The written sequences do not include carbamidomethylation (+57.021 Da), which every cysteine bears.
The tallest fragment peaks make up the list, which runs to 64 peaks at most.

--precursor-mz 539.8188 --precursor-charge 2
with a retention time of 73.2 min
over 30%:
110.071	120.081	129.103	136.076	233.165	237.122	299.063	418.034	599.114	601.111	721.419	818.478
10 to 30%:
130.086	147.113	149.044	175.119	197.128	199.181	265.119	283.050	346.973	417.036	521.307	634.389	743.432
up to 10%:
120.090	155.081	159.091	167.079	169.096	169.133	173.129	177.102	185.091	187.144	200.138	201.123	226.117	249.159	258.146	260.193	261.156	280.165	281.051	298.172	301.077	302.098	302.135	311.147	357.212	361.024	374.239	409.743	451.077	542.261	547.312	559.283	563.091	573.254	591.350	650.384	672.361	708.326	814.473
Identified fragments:
120.081	Imm-F
721.419	y6
233.165	a2
818.478	y7
129.103	y1-H2O
147.113	y1
521.307	y4
130.086	y1-NH3
634.389	y5
374.239	y3
559.283	internal PSLFN
261.156	b2
357.212	y3-NH3
409.743	y7^2
260.193	y2
Proposed peptide: FLPSLFNIK
Match confidence: 0.99
PTMs: none
Elemental formula: C54H83N11O12
Calculated monoisotopic mass: 1077.6223 Da
Error: +0.7 ppm
Protein: Calpain-B isoform X4 (Calpb, A0A7M7MWM4)
Position in protein: 26-34
Order taken from the database: F1-L2

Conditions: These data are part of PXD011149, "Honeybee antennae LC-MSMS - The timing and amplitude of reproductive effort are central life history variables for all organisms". Species of origin: Apis mellifera. Digestion enzyme: trypsin. The instrument used was Q Exactive.